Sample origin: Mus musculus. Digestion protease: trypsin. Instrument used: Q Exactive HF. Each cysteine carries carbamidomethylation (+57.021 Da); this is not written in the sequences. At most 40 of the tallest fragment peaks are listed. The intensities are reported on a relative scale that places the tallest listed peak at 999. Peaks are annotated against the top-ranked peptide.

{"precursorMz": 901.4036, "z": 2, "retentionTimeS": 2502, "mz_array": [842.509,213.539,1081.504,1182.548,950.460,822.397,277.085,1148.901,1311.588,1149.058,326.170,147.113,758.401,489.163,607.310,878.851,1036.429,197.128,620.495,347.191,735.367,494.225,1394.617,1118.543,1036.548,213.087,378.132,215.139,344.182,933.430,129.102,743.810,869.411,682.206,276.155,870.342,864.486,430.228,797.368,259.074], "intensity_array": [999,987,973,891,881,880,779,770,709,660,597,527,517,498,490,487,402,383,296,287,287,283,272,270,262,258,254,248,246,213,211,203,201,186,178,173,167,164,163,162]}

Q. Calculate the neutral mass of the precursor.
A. It comes to 1800.793 Da, via (m/z − 1.00728) × 2.

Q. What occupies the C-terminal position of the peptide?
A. The residue is lysine (K).

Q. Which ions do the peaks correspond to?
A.
* 147.113 = y1
* 276.155 = y2
* 347.191 = y3
* 494.225 = y4
* 607.310 = y5
* 735.367 = y6
* 822.397 = y7
* 950.460 = y8
* 1081.504 = y9
* 1182.548 = y10
* 1311.588 = y11
* 215.139 = b2
* 344.182 = b3
* 129.102 = y1-H2O
* 430.228 = y4-CH4SO
* 758.401 = y7-CH4SO
* 933.430 = y8-NH3
* 1118.543 = y10-CH4SO
* 1394.617 = y12-CH4SO
* 197.128 = b2-H2O
* 326.170 = b3-H2O
* 259.074 = int(EM[Oxidation]-H2O)
* 277.085 = int(EM[Oxidation])
* 378.132 = int(TEM[Oxidation])

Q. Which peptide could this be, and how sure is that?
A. LTEM[Oxidation]ETMQSQLM[Oxidation]AEK, near certain

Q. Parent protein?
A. Myosin-9 (Myh9, Q8VDD5), residues 868 to 882.